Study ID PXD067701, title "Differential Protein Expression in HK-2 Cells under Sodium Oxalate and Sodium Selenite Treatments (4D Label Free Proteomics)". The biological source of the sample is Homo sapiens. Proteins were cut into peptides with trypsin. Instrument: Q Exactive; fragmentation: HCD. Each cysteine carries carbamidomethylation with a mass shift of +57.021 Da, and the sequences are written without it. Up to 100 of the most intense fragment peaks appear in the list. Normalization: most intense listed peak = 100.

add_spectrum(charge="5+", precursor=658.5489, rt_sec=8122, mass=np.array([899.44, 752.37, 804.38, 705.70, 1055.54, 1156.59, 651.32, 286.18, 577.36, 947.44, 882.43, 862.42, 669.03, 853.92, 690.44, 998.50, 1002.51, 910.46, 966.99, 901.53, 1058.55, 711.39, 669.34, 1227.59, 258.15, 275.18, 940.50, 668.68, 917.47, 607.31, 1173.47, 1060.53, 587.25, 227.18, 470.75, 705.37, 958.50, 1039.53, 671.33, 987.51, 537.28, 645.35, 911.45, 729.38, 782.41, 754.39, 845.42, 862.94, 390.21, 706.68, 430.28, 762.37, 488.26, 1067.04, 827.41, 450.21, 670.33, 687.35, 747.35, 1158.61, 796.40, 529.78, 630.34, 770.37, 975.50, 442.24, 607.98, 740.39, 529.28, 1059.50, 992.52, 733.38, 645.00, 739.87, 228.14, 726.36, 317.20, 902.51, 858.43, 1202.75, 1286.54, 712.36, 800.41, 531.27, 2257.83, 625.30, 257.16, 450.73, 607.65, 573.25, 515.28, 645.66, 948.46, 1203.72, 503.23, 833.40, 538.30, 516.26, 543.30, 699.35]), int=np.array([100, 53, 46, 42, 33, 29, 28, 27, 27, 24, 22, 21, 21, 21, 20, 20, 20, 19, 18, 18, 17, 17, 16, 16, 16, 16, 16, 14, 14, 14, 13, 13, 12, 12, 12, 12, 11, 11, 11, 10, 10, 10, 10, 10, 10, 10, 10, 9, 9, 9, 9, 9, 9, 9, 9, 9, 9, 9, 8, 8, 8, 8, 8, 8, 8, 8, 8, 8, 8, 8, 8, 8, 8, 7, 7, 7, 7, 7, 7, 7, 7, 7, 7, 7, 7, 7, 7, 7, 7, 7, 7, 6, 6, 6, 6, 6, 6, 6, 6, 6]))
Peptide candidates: {"LIQMGSVEEAVQALIDLHNHDLGENHHLR": "99%"}
PTMs: none
Mass error: +18.6 ppm
Intensity explained: 20%
From protein: Polypyrimidine tract-binding protein 1 (PTBP1, P26599)
Residues: 521-549
Precursor neutral mass: 3287.708 Da
Specificity: one end was not made by the enzyme
Residues the ladder does not order: Q3-G5, E9-Q12, L17-H18, H20-D21, G23-R29
Interpreted peaks: y7 at 862.42 | y8 at 975.50 | y8(2+) at 488.26 | y10 at 1227.59 | y11(2+) at 671.33 | y13(2+) at 796.40 | y13(3+) at 531.27 | y14(2+) at 853.92 | y15(2+) at 910.46 | y15(3+) at 607.31 | y16(2+) at 966.99 | y16(3+) at 645.00 | y17(2+) at 1002.51 | y17(3+) at 668.68 | b2 at 227.18 | b5 at 543.30 | b6 at 630.34 | b7 at 729.38 | b8 at 858.43 | y8-NH3 at 958.50 | b7-H2O at 711.39 | b7-NH3 at 712.36